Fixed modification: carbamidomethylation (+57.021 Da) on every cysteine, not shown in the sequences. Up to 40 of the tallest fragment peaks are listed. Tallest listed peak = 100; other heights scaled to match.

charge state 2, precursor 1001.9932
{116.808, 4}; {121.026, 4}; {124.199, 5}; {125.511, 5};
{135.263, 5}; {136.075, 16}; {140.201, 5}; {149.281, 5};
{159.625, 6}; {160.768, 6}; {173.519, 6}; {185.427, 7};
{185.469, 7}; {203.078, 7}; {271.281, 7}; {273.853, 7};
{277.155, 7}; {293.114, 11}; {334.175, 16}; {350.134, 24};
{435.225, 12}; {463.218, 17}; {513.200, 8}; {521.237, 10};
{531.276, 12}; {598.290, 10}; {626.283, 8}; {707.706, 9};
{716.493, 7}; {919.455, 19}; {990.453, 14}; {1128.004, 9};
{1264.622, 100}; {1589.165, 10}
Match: YEGLYIPFTPTSIMDGAK (prob. 90%)
PTMs: none; Calculated mass: 2001.9758 Da; Cleavages seen: 7 of 17; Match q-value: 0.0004; Residues whose order the peaks leave open: Y1-E2, P7-T9, P10-I13, M14-K18
Peak annotations: 1264.622 -> y12, 350.134 -> b3, 919.455 -> y9, 463.218 -> b4, 136.075 -> immonium Y, 334.175 -> int(GLY), 435.225 -> a4, 293.114 -> b2, 598.290 -> a5, 521.237 -> y5, 626.283 -> b5, 277.155 -> int(LY)

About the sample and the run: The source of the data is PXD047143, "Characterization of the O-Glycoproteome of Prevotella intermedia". The sample derives from Prevotella intermedia ATCC 25611 = DSM 20706. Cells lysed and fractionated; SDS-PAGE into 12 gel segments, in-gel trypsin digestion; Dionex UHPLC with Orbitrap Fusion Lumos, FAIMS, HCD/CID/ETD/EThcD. Recorded for this sample: strain: ATCC 25611. enzyme=trypsin. The instrument used was Orbitrap Fusion Lumos.